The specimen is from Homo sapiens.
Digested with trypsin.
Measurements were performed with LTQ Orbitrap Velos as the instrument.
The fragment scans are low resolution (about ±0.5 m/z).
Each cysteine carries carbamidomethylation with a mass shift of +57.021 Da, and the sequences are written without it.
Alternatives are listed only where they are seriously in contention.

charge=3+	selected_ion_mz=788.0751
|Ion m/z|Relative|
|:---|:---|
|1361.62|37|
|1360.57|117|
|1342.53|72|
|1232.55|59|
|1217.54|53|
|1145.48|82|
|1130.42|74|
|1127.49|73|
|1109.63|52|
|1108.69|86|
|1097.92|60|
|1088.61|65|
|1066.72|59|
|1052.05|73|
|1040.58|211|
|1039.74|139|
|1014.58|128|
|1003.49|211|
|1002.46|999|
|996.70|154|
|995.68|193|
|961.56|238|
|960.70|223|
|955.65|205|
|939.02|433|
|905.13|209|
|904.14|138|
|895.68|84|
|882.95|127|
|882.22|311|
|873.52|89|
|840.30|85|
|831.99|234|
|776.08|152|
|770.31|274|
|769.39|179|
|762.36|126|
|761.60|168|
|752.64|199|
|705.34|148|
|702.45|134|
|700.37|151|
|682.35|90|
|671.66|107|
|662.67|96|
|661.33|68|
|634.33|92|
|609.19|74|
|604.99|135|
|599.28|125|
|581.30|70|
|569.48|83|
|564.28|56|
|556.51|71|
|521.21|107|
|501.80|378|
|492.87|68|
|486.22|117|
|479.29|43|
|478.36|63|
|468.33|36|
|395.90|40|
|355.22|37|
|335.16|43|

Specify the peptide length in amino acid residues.
The peptide is 22 residues long.

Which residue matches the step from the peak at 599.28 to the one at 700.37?
Between the peaks lies a gap of 101.09, matching threonine (T), for which the residue mass is 101.05.

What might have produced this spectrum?
DGSLLLTSATWSQPLSALWGMK
Conf.: almost certain
Also possible: -

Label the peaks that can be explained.
y9+ = 1002.46; y17++ = 939.02; y9++ = 501.80; y16++ = 882.22; y15++ = 831.99; y9+ iso1 = 1003.49; y13++ = 752.64; y18++ = 995.68; b8-H2O+ = 769.39; b7+ = 700.37; y6+ = 705.34; y12++ = 702.45; b19++ = 1014.58; b6+ = 599.28; b13+ = 1360.57; b5+ = 486.22; y4+ = 521.21; y5+ = 634.33; b7-H2O+ = 682.35; y16-H2O++ = 873.52; b21++ = 1108.69; b9-H2O+ = 840.30; b11+ = 1145.48; y10+ = 1130.42; y11++ = 609.19; y19++ = 1052.05; b11-H2O+ = 1127.49; b13-H2O+ = 1342.53; b6-H2O+ = 581.30; b12+ = 1232.55; b11-H2O++ = 564.28; y11+ = 1217.54; y3+ = 335.16; b13+ iso1 = 1361.62; b4-H2O+ = 355.22; b5-H2O+ = 468.33

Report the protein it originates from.
DDB1- and CUL4-associated factor 1 (DCAF1, Q9Y4B6), residues 1146 to 1167.

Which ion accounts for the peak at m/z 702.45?
The m/z 702.45 peak is y12++, meaning the last 12 residues (WSQPLSALWGMK), charge 2+.

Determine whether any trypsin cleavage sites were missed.
Missed sites: 0.